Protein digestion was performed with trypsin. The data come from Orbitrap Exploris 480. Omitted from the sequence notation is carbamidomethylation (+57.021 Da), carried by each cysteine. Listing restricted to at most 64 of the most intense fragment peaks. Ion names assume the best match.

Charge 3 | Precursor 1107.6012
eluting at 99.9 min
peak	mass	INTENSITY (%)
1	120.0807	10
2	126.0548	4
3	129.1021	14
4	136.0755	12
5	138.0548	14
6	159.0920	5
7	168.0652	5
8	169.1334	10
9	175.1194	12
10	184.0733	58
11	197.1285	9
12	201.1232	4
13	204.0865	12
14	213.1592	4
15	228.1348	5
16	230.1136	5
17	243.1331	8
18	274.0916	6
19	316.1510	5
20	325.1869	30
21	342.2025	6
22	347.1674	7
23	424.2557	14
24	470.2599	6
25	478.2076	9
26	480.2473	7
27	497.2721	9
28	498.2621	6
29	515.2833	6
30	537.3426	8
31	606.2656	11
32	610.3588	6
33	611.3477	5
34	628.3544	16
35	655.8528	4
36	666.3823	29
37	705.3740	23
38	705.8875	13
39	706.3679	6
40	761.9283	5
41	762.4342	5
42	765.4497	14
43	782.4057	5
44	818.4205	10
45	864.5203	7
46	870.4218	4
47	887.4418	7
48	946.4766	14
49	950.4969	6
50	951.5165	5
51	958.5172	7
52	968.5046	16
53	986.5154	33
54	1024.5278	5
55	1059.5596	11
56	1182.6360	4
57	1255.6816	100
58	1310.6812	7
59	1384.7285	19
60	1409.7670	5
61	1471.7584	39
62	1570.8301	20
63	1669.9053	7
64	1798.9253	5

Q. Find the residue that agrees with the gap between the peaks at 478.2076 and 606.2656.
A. Subtraction gives 128.0580, which matches the residue mass of glutamine (Q) (128.0586).

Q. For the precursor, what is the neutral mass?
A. The calculation (m/z − 1.00728) × 3 returns 3319.782 Da.

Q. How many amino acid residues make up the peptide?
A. 31 amino acid residues.

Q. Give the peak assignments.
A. [(175.1194, "y1"), (347.1674, "y3"), (478.2076, "y4"), (606.2656, "y5"), (818.4205, "y7"), (946.4766, "y8"), (1059.5596, "y9"), (1255.6816, "y11"), (1384.7285, "y12"), (1471.7584, "y13"), (1570.8301, "y14"), (1669.9053, "y15"), (1798.9253, "y16"), (230.1136, "b2"), (515.2833, "b5"), (887.4418, "b9"), (986.5154, "b10"), (1182.6360, "b12"), (1310.6812, "b13"), (1409.7670, "b14"), (497.2721, "b5-H2O"), (498.2621, "b5-NH3"), (610.3588, "b6-H2O"), (611.3477, "b6-NH3"), (870.4218, "b9-NH3"), (968.5046, "b10-H2O"), (958.5172, "a10"), (169.1334, "internal VP-CO"), (197.1285, "internal VP"), (201.1232, "internal TV"), (213.1592, "internal VI"), (228.1348, "internal VQ"), (243.1331, "internal LE"), (316.1510, "internal ISD"), (325.1869, "internal PVQ"), (342.2025, "internal VLE"), (424.2557, "internal VPVQ"), (470.2599, "internal QVLE"), (537.3426, "internal PVQVL"), (666.3823, "internal PVQVLE")]

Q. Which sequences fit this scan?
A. QTVSVISDGVPVQVLEVVSEPVLQIVQMGDR
Est. probability: 0.99
Other candidates: nothing close

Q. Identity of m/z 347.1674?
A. The peak at m/z 347.1674 comes from y3, that is, the last 3 residues (GDR), charge 1+.

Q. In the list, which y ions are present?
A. y1, y3, y4, y5, y7, y8, y9, y11, y12, y13, y14, y15 and y16.

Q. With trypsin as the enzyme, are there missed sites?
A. None present.

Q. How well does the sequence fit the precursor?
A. Theoretical m/z = 1107.5972, thus error = +3.6 ppm.